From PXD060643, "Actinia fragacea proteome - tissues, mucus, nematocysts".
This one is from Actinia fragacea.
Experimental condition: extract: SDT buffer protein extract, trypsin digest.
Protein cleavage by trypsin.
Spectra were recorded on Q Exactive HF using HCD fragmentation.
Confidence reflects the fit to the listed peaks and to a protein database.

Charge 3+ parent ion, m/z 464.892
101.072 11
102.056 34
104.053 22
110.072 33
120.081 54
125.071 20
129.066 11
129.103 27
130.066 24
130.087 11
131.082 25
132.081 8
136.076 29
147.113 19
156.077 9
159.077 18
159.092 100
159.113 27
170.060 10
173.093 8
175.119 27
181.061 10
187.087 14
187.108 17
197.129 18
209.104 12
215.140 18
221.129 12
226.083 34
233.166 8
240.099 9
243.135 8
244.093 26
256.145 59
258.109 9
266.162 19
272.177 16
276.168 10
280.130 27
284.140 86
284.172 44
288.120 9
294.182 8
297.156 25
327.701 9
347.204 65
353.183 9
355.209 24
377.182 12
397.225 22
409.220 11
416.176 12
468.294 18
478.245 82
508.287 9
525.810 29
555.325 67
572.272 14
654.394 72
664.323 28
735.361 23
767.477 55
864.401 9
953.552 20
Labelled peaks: 175.119 -> y1 +R, 276.168 -> y2 +T, 347.204 -> y3 +A, 478.245 -> y4 +M, 664.323 -> y5 +W, 735.361 -> y6 +A, 864.401 -> y7 +E, 159.077 -> b2 +SA, 288.120 -> b3 +E, 416.176 -> b4 +Q, 131.082 -> a2, 101.072 -> imm Q, 102.056 -> imm E, 104.053 -> imm M, 159.092 -> imm W
Candidate sequences:
  SAEQLEAWMATR (prob. 99%)
Chemical formula: C59H93N17O20S; Share of listed intensity explained: 29%; Bond coverage: 10 of 11; Order not shown by the fragments: S1-A2
Looks chimeric with: ENVPWIVSLAHK [z=3] - 147.113 -> y1, 244.093 -> b2, 284.172 -> y2, 355.209 -> y3, 468.294 -> y4, 555.325 -> y5, 654.394 -> y6, 767.477 -> y7, 953.552 -> y8